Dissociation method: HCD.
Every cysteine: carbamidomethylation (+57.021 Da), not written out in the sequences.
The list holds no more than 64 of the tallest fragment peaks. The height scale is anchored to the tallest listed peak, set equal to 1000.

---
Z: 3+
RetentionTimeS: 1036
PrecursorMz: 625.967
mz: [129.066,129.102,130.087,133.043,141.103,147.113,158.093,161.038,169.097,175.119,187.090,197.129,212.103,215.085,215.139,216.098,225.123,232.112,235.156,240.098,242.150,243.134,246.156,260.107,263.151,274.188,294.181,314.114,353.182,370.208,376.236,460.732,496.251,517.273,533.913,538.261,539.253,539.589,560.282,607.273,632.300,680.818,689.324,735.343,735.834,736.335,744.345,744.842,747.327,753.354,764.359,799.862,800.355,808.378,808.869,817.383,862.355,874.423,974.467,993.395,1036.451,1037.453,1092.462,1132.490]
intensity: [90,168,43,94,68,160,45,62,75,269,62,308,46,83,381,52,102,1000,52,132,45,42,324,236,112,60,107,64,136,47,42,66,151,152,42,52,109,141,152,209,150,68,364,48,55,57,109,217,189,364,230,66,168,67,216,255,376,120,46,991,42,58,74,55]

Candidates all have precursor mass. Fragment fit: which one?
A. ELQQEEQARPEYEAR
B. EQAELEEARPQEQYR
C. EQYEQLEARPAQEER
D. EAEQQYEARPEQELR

The answer is A.

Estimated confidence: high
Fragment annotation: 158.093 = y1-NH3, 175.119 = y1, 215.139 = a2, 225.123 = b2-H2O, 243.134 = b2, 246.156 = y2, 353.182 = b3-H2O, 370.208 = LQQ internal, 460.732 = y7 2+, 496.251 = y8 2+, 538.261 = y4, 560.282 = y9 2+, 689.324 = y11 2+, 744.345 = y12-H2O 2+, 744.842 = y12-NH3 2+, 747.327 = y6-NH3, 753.354 = y12 2+, 764.359 = y6, 808.378 = y13-H2O 2+, 808.869 = y13-NH3 2+, 817.383 = y13 2+, 974.467 = y8-NH3